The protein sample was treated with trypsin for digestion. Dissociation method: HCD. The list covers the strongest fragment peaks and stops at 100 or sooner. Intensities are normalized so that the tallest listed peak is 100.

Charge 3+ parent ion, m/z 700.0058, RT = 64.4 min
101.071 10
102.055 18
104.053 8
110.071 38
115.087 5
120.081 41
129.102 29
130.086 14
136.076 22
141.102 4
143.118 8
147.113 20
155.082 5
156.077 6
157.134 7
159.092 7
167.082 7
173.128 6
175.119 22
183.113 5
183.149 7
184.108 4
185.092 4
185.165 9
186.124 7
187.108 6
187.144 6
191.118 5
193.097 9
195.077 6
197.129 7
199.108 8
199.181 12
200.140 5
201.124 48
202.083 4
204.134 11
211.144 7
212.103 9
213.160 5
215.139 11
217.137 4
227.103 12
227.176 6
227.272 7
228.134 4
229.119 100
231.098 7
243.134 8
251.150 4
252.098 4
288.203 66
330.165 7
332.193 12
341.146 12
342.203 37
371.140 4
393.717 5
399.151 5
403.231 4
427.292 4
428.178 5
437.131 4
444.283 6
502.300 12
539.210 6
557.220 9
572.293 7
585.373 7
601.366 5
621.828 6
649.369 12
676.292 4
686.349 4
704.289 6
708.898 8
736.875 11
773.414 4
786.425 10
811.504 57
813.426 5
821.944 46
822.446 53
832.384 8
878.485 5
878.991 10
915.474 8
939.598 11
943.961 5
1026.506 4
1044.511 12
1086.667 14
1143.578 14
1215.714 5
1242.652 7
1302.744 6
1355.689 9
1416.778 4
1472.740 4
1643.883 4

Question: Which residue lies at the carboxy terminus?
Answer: Lysine [K].

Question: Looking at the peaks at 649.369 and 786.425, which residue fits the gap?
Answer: The interval measures 137.056 and matches histidine (H), residue mass 137.059.

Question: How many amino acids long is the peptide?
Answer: 20 residues long.

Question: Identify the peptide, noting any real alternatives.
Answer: NPGEDITEVVEEHFGIGAGK
Confidence: 90%

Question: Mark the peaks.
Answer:
102.055 Imm-E
110.071 Imm-H
120.081 Imm-F
129.102 y1-H2O
130.086 y1-NH3
147.113 y1
184.108 a2
186.124 y2-H2O
187.108 y2-NH3
195.077 b2-NH3
204.134 y2
212.103 b2
228.134 GIG internal
252.098 b3-NH3
330.165 DIT internal
332.193 y4
393.717 y8 2+
399.151 PGED internal
502.300 y6
572.293 y11 2+
621.828 y12 2+
649.369 y7
686.349 y13 2+
736.875 y14 2+
786.425 y8
915.474 y9
943.961 y18 2+
1026.506 y10-H2O
1044.511 y10
1143.578 y11
1242.652 y12
1472.740 y14

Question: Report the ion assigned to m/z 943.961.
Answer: m/z 943.961, ion y18 2+, the last 18 residues (GEDITEVVEEHFGIGAGK), charge 2+.

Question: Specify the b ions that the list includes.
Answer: b2.

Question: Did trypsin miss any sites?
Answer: There are none.